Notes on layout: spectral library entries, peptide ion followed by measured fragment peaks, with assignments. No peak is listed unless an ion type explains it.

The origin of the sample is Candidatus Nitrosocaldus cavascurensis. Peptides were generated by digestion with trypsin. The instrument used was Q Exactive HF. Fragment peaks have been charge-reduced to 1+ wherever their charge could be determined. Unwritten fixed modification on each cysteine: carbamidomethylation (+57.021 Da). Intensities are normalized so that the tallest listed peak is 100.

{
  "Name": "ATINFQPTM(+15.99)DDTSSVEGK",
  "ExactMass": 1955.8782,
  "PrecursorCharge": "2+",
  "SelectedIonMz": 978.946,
  "productMz": [173.092,187.144,204.134,215.139,228.134,234.123,262.119,268.165,276.134,315.166,333.176,375.203,390.177,400.220,519.278,529.277,547.285,606.310,657.338,658.325,675.346,696.802,707.354,822.379,937.406,1084.448,1185.491,1218.548,1264.530,1282.546,1346.612,1393.573,1557.689],
  "abundance": [5.88,2.13,7.47,2.33,11.60,7.05,8.33,7.75,3.88,2.80,6.37,4.71,7.54,8.45,5.16,6.83,13.65,7.01,3.15,4.84,2.41,2.53,5.13,4.50,2.94,2.37,1.93,45.95,8.02,100.00,2.31,14.43,2.20],
  "ann": ["b2","internal TI-CO","y2","internal TI","internal IN","internal NF-CO","internal NF","b3-H2O","internal FQ","y3-H2O","y3","internal INF","internal NFQ","b4","y5","b5-H2O","b5","y6","b6-H2O","b6-NH3","b6","y13-H2O++","y7","y8","y9","y10","y11","y12-CH4SO","y12-H2O","y12","y13-CH4SO","y13-NH3","y14"]
}
Confidence in the match: confident, 99%

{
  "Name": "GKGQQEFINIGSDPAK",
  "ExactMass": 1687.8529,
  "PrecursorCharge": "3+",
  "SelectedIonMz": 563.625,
  "productMz": [120.081,129.102,130.086,147.113,169.097,186.124,200.140,218.150,228.135,284.124,297.192,315.203,443.190,482.236,499.263,517.264,556.272,574.284,611.280,628.305,687.367,747.380,757.365,758.350,775.374,784.384,801.411,888.456,897.465,914.494,1002.500],
  "abundance": [32.27,21.81,5.18,14.62,5.62,8.29,15.32,5.65,10.51,4.10,4.40,78.99,3.97,3.24,3.31,10.56,4.46,100.00,5.29,21.51,29.23,15.13,5.37,8.84,48.64,19.74,46.35,13.64,8.25,4.53,23.53],
  "ann": ["imm(F)","y1-H2O","y1-NH3","y1","b2-NH3","b2","y2-H2O","y2","internal IN","internal DPA","y3-H2O","y3","internal GQQE","b5-NH3","b5","y5","y6-H2O","y6","b6-NH3","b6","y7","a7","b7-H2O","b7-NH3","b7","y8-NH3","y8","b8","y9-NH3","y9","b9"]
}
Confidence in the match: confident, 99%

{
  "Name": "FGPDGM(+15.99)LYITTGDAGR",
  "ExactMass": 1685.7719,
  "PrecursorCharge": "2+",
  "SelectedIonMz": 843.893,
  "productMz": [120.081,175.119,205.097,213.087,270.109,303.177,399.165,417.145,417.179,475.226,530.227,557.233,559.250,576.273,621.232,670.321,677.321,693.291,706.325,732.846,734.320,790.405,833.378,953.469,1066.553,1149.592,1206.610,1213.595,1270.615,1385.632,1418.686,1482.687,1539.712],
  "abundance": [7.73,5.07,5.13,16.32,14.26,37.13,2.93,8.12,8.40,11.75,4.53,16.82,3.28,23.78,4.09,5.50,74.17,5.11,5.00,2.89,6.33,72.71,7.58,100.00,60.84,6.88,14.77,3.47,13.77,7.45,13.70,36.62,14.86],
  "ann": ["imm(F)","y1","b2","internal PD","internal GPD","y3","b4-H2O","internal PDGM(+15.99)","b4","y5","internal PDGM(+15.99)L","b6-CH4SO","y6-NH3","y6","b6","b7-CH4SO","y7","internal PDGM(+15.99)LY","a7","y14-H2O++","b7","y8","b8-CH4SO","y9","y10","y11-CH4SO","y12-CH4SO","y11","y12","y13","y14-CH4SO","y14","y15"]
}
Confidence in the match: confident, 99%